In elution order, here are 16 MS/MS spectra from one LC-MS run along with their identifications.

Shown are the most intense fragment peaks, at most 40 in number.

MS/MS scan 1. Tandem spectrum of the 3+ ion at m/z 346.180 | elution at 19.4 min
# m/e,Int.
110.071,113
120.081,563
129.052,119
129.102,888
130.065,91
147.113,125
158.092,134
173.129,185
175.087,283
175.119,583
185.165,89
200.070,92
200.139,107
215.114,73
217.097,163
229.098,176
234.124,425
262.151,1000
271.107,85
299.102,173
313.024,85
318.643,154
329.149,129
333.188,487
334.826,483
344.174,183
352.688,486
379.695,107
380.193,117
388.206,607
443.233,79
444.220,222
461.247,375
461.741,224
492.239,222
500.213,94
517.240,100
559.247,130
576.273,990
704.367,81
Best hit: NFAKDQASR
Confidence: strong
Other possibilities: -
Molecular formula: C43H69N15O15 | Explained intensity: 63% | Neutral mass: 1035.518 Da
Peak labels:
- y1, 175.119
- y2, 262.151
- y3, 333.188
- y6, 704.367
- y6^2, 352.688
- y7^2, 388.206
- y8^2, 461.741
- b4, 461.247
- b5, 576.273
- y1-17, 158.092
- y4-18, 443.233
- y6-17^2, 344.174
- y7-17^2, 379.695
- b4-17, 444.220
- b5-17, 559.247
- a2, 234.124
- internal AK, 200.139
- immonium F, 120.081

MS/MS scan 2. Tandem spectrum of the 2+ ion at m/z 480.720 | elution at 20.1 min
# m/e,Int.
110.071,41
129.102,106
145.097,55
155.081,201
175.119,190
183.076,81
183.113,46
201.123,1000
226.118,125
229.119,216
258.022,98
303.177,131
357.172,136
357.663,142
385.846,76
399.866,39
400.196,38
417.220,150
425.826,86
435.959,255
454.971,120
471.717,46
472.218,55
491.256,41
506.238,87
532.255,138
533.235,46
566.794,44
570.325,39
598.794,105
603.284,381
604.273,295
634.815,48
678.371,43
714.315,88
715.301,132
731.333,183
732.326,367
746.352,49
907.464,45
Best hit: DLQ[Deamidated]ADNQR
Confidence: strong
Other possibilities: DLQADN[Deamidated]QR, very weak
These differ only in where the modification sits.
Molecular formula: C37H61N13O17 | Explained intensity: 53% | Neutral mass: 959.425 Da
Peak labels, assuming the first:
- y1, 175.119
- y2, 303.177
- y3, 417.220
- y5, 603.284
- y6, 732.326
- b2, 229.119
- y3-17, 400.196
- y6-18, 714.315
- y6-17, 715.301
- y6-18^2, 357.663
- a2, 201.123
- precursor-18^2, 471.717
- precursor-18^2 M+1, 472.218

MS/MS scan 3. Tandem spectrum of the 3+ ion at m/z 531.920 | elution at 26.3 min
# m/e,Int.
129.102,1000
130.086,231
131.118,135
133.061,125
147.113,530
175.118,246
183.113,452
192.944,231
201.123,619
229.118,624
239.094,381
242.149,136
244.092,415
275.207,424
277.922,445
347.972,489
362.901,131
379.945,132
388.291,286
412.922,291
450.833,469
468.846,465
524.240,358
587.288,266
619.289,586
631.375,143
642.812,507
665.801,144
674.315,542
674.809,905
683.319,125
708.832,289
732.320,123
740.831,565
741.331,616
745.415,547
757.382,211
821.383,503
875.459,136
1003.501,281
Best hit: LDQSM[Oxidation]EENQDLKK
Confidence: very strong
Other possibilities: -
Molecular formula: C64H108N18O27S | Explained intensity: 60% | Neutral mass: 1592.738 Da
Peak labels:
- y1, 147.113
- y2, 275.207
- y3, 388.291
- y5, 631.375
- y6, 745.415
- y8, 1003.501
- y10^2, 619.289
- y11^2, 683.319
- y12^2, 740.831
- b2, 229.118
- y1-18, 129.102
- y1-17, 130.086
- y10-64^2, 587.288
- y11-18^2, 674.315
- y11-17^2, 674.809
- y12-64^2, 708.832
- y12-17^2, 732.320
- a2, 201.123
- internal DQ, 244.092
- y12^2 M+1, 741.331

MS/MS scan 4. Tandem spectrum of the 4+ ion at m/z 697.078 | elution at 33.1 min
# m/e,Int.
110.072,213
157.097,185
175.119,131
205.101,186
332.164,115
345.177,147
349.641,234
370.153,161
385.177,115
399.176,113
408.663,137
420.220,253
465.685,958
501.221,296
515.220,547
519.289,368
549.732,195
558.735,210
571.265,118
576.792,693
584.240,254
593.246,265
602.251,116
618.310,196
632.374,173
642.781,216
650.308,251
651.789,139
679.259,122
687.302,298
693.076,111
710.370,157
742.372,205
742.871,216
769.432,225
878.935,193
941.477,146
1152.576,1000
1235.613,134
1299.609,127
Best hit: TMHGHDHNVSSVAIM[Oxidation]PNGDHIVSASR
Confidence: very strong
Other possibilities: -
Molecular formula: C114H181N39O39S2 | Explained intensity: 86% | Neutral mass: 2784.283 Da
Peak labels:
- y1, 175.119
- y4, 420.220
- y5, 519.289
- y6, 632.374
- y7, 769.432
- y9, 941.477
- y11, 1152.576
- y11^2, 576.792
- y12, 1299.609
- y12^2, 650.308
- y14^2, 742.372
- y17^2, 878.935
- b3, 370.153
- b6, 679.259
- b7^2, 408.663
- b8^2, 465.685
- b9^2, 515.220
- b10^2, 558.735
- b11^2, 602.251
- b12^2, 651.789
- b13^2, 687.302
- y12-64, 1235.613
- y12-64^2, 618.310
- y14-64^2, 710.370
- b10-18^2, 549.732
- b11-18^2, 593.246
- b12-18^2, 642.781
- a2, 205.101
- internal AIM[Oxidation], 332.164
- internal SSVA, 345.177
- immonium H, 110.072
- y14^2 M+1, 742.871

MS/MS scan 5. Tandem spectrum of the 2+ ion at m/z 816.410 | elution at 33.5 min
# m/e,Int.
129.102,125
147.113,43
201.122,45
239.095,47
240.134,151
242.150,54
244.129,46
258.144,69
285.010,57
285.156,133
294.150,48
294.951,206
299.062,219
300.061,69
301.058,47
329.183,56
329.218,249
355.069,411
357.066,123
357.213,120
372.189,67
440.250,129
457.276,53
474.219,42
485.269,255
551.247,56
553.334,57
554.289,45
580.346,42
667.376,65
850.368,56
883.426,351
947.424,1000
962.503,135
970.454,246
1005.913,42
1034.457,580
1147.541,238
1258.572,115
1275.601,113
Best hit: LSGVQLSPGNQQEM[Oxidation]K
Confidence: very strong
Other possibilities: -
Molecular formula: C67H114N20O25S | Explained intensity: 74% | Neutral mass: 1630.805 Da
Peak labels:
- y1, 147.113
- y2, 294.150
- y4, 551.247
- y7, 850.368
- y8, 947.424
- y8^2, 474.219
- y9, 1034.457
- y10, 1147.541
- y11, 1275.601
- b2, 201.122
- b3, 258.144
- b4, 357.213
- b5, 485.269
- y1-18, 129.102
- y8-64, 883.426
- y9-64, 970.454
- y11-17, 1258.572
- b3-18, 240.134
- b6-18, 580.346
- b7-18, 667.376
- a4, 329.218
- a5, 457.276
- internal QL, 242.150
- internal SGV, 244.129
- internal GVQ, 285.156
- internal QLS, 329.183
- internal SGVQ, 372.189

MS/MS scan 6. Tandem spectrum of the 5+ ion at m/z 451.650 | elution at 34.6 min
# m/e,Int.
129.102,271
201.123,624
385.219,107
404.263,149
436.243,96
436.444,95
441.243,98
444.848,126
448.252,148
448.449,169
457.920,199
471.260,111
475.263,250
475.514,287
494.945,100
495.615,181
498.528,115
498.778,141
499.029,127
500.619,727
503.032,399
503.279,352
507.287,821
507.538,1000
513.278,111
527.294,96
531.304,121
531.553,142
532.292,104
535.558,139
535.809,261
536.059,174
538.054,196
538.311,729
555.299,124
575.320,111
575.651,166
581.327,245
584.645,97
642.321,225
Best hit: DLRQELAVRERQQEVTRK
Confidence: strong
Other possibilities: -
Molecular formula: C93H164N34O31 | Explained intensity: 38% | Neutral mass: 2253.214 Da
Peak labels:
- y3, 404.263
- y12^3, 500.619
- y13^3, 538.311
- y14^3, 581.327
- b3, 385.219
- b4, 513.278
- b5, 642.321
- b14^3, 584.645
- y1-18, 129.102
- a2, 201.123
- precursor-17^5, 448.252
- internal LRQE, 527.294
- precursor-17^5 M+1, 448.449

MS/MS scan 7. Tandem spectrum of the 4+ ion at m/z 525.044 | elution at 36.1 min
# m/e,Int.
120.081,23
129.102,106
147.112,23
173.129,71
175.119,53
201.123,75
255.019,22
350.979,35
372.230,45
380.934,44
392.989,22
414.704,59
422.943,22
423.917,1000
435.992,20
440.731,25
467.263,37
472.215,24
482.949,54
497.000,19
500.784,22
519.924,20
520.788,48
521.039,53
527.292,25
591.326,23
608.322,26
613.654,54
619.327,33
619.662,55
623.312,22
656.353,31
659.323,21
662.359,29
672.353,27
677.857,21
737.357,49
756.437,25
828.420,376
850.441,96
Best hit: LKDEARDLRQELAVRER
Confidence: strong
Other possibilities: -
Molecular formula: C87H153N31O29 | Explained intensity: 63% | Neutral mass: 2096.147 Da
Peak labels:
- y1, 175.119
- y6^2, 372.230
- y8^2, 500.784
- y10^3, 423.917
- y14^4, 435.992
- y15^3, 619.327
- b7, 828.420
- b11^2, 677.857
- precursor-17^4, 520.788
- internal DEAR, 472.215
- internal LRQE, 527.292
- precursor-17^4 M+1, 521.039
- y15^3 M+1, 619.662

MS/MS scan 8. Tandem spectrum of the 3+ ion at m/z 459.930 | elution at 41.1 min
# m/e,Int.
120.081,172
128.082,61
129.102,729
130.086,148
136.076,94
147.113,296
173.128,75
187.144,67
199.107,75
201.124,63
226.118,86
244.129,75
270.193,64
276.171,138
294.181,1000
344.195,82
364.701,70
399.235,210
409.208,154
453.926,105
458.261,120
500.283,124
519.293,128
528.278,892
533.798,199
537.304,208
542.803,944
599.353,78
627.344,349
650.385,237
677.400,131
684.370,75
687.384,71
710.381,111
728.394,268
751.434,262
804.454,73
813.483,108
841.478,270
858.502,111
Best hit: RLEEVTLKDFK
Confidence: very strong
Other possibilities: -
Molecular formula: C62H104N16O19 | Explained intensity: 89% | Neutral mass: 1376.768 Da
Peak labels:
- y1, 147.113
- y2, 294.181
- y3, 409.208
- y4, 537.304
- y5, 650.385
- y6, 751.434
- b2, 270.193
- b3, 399.235
- b4, 528.278
- b5, 627.344
- b6, 728.394
- b6^2, 364.701
- b7, 841.478
- b9^2, 542.803
- y1-18, 129.102
- y1-17, 130.086
- y2-18, 276.171
- y4-18, 519.293
- b6-18, 710.381
- b9-18^2, 533.798
- a4, 500.283
- a5, 599.353
- a7, 813.483
- precursor-18^3, 453.926
- internal VT-28, 173.128
- internal VT, 201.124
- internal KD, 244.129
- internal TLKD, 458.261
- immonium F, 120.081

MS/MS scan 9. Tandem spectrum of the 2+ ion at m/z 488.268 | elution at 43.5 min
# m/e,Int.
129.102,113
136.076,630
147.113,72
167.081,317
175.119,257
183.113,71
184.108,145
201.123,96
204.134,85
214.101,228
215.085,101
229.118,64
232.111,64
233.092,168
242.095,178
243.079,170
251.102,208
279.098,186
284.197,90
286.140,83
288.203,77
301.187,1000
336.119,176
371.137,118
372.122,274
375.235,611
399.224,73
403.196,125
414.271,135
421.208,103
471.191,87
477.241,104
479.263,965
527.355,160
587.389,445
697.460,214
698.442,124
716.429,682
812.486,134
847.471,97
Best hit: QMEVISLR
Confidence: very strong
Other possibilities: -
Molecular formula: C41H74N12O13S | Explained intensity: 47% | Neutral mass: 974.521 Da
Peak labels:
- y1, 175.119
- y2, 288.203
- y3, 375.235
- y5, 587.389
- y6, 716.429
- y7, 847.471
- b2-18, 242.095
- b2-17, 243.079
- b3-18, 371.137
- b3-17, 372.122
- b4-17, 471.191
- a2, 232.111
- precursor-18^2, 479.263
- internal IS-18, 183.113
- internal IS, 201.123
- internal EV, 229.118

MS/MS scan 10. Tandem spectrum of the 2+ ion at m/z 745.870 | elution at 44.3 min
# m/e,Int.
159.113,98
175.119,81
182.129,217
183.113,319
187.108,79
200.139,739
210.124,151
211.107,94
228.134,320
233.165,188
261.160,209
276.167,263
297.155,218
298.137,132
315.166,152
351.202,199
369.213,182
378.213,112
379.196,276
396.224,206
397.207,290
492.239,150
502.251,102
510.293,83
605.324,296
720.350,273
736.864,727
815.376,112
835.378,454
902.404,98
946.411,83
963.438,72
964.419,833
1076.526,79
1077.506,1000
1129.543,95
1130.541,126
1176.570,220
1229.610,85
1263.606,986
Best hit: QVSVLEDDLSQ[Deamidated]TR
Confidence: very strong
Other possibilities: -
Molecular formula: C61H103N17O26 | Explained intensity: 76% | Neutral mass: 1489.725 Da
Peak labels:
- y1, 175.119
- y2, 276.167
- y4, 492.239
- y5, 605.324
- y6, 720.350
- y7, 835.378
- y8, 964.419
- y9, 1077.506
- y10, 1176.570
- y11, 1263.606
- b2, 228.134
- b3, 315.166
- y8-18, 946.411
- b2-18, 210.124
- b2-17, 211.107
- b3-18, 297.155
- b3-17, 298.137
- b4-18, 396.224
- b4-17, 397.207
- b5-17, 510.293
- a2, 200.139
- precursor-18^2, 736.864
- internal VS-28, 159.113
- internal VS, 187.108

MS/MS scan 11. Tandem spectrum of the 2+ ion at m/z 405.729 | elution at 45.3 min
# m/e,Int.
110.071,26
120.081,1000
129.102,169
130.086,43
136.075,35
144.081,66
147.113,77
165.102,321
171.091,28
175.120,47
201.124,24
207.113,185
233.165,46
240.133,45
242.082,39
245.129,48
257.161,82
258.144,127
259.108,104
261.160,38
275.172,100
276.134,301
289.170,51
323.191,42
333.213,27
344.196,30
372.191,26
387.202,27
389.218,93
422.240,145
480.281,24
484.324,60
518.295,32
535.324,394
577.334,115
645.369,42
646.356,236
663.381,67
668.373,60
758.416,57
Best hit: FQLFQK
Confidence: very strong
Other possibilities: -
Molecular formula: C40H59N9O9 | Explained intensity: 69% | Neutral mass: 809.443 Da
Peak labels:
- y1, 147.113
- y2, 275.172
- y3, 422.240
- y4, 535.324
- y5, 663.381
- b2, 276.134
- b3, 389.218
- y1-18, 129.102
- y1-17, 130.086
- y2-18, 257.161
- y2-17, 258.144
- y4-17, 518.295
- y5-17, 646.356
- b2-17, 259.108
- b3-17, 372.191
- internal LF-28, 233.165
- internal LF, 261.160
- immonium F, 120.081

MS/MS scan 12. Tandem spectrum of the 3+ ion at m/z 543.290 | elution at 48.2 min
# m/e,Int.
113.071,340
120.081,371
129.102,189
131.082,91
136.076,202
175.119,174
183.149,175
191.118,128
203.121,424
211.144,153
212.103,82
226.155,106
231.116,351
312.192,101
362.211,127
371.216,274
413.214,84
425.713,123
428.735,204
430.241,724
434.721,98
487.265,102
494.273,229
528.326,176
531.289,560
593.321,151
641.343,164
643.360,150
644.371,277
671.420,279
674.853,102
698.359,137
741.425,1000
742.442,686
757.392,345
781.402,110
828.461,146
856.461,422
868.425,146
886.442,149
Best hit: [Acetyl]-AIPNGFGTSPLTPSAR
Confidence: strong
Other possibilities: -
Molecular formula: C72H114N20O23 | Explained intensity: 39% | Neutral mass: 1626.848 Da
Peak labels:
- y1, 175.119
- y4, 430.241
- y5, 531.289
- y6, 644.371
- y7, 741.425
- y7^2, 371.216
- y8, 828.461
- y4-17, 413.214
- y7-18^2, 362.211
- internal PLT, 312.192
- immonium F, 120.081

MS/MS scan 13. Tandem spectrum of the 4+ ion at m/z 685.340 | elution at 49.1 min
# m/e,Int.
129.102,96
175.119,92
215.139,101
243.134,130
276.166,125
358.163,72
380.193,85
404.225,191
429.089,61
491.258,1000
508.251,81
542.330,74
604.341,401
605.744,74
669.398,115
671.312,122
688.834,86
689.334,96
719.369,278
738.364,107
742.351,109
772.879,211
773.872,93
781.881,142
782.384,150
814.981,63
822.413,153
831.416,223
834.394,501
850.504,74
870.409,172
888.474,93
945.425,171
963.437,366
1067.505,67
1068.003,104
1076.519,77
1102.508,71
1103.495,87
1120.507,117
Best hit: LEHQYAQSYKQVSVLEDDLSQTR isolated at M+1
Confidence: strong
Other possibilities: -
Molecular formula: C118H185N33O42 | Explained intensity: 86% | Neutral mass: 2737.331 Da (M+1 peak)
Peak labels:
- y1, 175.119
- y2, 276.166
- y3, 404.225
- y4, 491.258
- y5, 604.341
- y6, 719.369
- y7, 834.394
- y8, 963.437
- y9, 1076.519
- b2, 243.134
- b3, 380.193
- b4, 508.251
- b5, 671.312
- b6, 742.351
- b7, 870.409
- b9, 1120.507
- b11^2, 688.834
- b12^2, 738.364
- b13^2, 781.881
- b14^2, 831.416
- b18^2, 1067.505
- y8-18, 945.425
- b13-18^2, 772.879
- b14-18^2, 822.413
- a2, 215.139
- internal LED, 358.163
- b11^2 M+1, 689.334
- b13^2 M+1, 782.384
- b18^2 M+1, 1068.003

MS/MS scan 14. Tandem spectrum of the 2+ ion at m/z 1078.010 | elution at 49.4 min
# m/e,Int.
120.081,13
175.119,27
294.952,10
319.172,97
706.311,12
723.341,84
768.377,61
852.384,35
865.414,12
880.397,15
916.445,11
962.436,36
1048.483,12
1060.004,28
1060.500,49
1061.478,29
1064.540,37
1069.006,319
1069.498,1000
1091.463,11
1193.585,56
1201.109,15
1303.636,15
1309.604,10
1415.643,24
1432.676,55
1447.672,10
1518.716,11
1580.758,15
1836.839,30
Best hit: QSFQEARDELVEFQEGSR
Confidence: strong
Other possibilities: -
Molecular formula: C91H139N27O34 | Explained intensity: 90% | Neutral mass: 2154.005 Da
Peak labels:
- y1, 175.119
- y3, 319.172
- y6, 723.341
- y7, 852.384
- y9, 1064.540
- y10, 1193.585
- y13^2, 768.377
- b8, 962.436
- b9, 1091.463
- b11, 1303.636
- b12, 1432.676
- b15, 1836.839
- y6-17, 706.311
- y12-17, 1447.672
- y13-17, 1518.716
- b12-17, 1415.643
- precursor-18^2, 1069.006
- precursor-17^2, 1069.498
- immonium F, 120.081

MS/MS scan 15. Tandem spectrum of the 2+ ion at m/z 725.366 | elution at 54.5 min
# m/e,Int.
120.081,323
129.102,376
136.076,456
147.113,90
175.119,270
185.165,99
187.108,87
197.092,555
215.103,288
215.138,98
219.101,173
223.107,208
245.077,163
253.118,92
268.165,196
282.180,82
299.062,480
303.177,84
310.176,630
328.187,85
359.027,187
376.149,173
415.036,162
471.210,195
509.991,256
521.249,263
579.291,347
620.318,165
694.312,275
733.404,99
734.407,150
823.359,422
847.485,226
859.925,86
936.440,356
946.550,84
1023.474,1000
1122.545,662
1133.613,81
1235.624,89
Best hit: [Acetyl]-ATIVSLEDFEQR
Confidence: very strong
Other possibilities: -
Molecular formula: C63H100N16O23 | Explained intensity: 57% | Neutral mass: 1448.717 Da
Peak labels:
- y1, 175.119
- y2, 303.177
- y4, 579.291
- y5, 694.312
- y6, 823.359
- y7, 936.440
- y8, 1023.474
- y9, 1122.545
- y10, 1235.624
- b2, 215.103
- b3, 328.187
- b2-18, 197.092
- b3-18, 310.176
- a2, 187.108
- internal TI, 215.138
- internal ED, 245.077
- immonium F, 120.081

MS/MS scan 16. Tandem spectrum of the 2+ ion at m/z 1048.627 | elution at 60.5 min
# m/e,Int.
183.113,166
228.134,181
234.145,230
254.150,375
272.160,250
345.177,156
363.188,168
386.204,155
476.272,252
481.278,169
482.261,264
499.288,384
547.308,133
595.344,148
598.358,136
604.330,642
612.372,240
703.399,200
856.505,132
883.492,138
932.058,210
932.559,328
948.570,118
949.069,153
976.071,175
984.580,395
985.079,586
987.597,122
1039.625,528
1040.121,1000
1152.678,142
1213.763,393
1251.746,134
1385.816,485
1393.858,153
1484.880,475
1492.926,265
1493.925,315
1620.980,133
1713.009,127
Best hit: ISALNIVGDLLRKVGALESK
Confidence: very strong
Other possibilities: -
Molecular formula: C93H166N26O28 | Explained intensity: 84% | Neutral mass: 2095.239 Da
Peak labels:
- y2, 234.145
- y3, 363.188
- y4, 476.272
- y5, 547.308
- y6, 604.330
- y7, 703.399
- y9, 987.597
- y11, 1213.763
- y13, 1385.816
- y14, 1484.880
- y16^2, 856.505
- y18^2, 948.570
- b3, 272.160
- b5, 499.288
- b6, 612.372
- b9, 883.492
- b13, 1393.858
- b14, 1492.926
- b16, 1620.980
- b18^2, 932.058
- y3-18, 345.177
- b2-18, 183.113
- b3-18, 254.150
- b5-18, 481.278
- b5-17, 482.261
- b6-17, 595.344
- precursor-18^2, 1039.625
- precursor-17^2, 1040.121
- internal LN, 228.134
- internal SALN, 386.204
- b18^2 M+1, 932.559
- y18^2 M+1, 949.069
- b14 M+1, 1493.925

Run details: Source organism: Homo sapiens. Cleaved with trypsin. Fragmentation = HCD.